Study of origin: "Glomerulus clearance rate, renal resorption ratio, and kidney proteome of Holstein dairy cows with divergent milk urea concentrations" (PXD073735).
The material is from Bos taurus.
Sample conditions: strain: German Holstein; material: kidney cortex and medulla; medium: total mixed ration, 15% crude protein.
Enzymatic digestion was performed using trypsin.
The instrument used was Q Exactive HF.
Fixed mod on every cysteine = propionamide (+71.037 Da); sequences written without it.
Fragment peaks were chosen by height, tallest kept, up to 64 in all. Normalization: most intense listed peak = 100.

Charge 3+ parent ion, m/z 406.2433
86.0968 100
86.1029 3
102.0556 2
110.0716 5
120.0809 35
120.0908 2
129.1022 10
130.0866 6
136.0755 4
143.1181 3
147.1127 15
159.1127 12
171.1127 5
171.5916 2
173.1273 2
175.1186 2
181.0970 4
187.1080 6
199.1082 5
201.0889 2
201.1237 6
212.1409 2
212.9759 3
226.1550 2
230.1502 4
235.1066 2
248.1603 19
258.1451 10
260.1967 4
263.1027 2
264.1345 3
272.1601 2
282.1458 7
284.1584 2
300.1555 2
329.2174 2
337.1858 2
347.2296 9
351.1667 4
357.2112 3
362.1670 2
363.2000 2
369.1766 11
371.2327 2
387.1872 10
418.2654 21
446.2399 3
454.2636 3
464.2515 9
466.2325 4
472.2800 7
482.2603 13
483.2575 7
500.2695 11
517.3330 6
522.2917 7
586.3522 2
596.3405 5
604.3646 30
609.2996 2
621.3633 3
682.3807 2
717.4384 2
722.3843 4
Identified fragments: y1 = 147.1127; y2 = 248.1603; y3 = 347.2296; y4 = 418.2654; y5 = 517.3330; y6 = 604.3646; b2 = 199.1082; b3 = 300.1555; b4 = 387.1872; b5 = 500.2695; y1-H2O = 129.1022; y1-NH3 = 130.0866; y2-H2O = 230.1502; y3-H2O = 329.2174; y4-NH3++ = 201.1237; y6-H2O = 586.3522; b2-H2O = 181.0970; b3-H2O = 282.1458; b4-H2O = 369.1766; b5-H2O = 482.2603; b7-H2O = 682.3807; a2 = 171.1127; a3 = 272.1601; a5 = 472.2800; internal-SV-CO = 159.1127; internal-SV = 187.1080; internal-SVA = 258.1451; internal-SVAV = 357.2112; imm. L/I = 86.0968
Matches:
#1 PTTSLISVAVTK (99%)
PTMs: none
Cleavages seen: 10 of 11
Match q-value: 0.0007
From protein: Alpha-aminoadipic semialdehyde dehydrogenase (ALDH7A1, Q2KJC9)
Residues: 221-232
Protein's organism: Bos taurus
Measured neutral mass: 1215.708 Da
Cleavage: one end was not made by the enzyme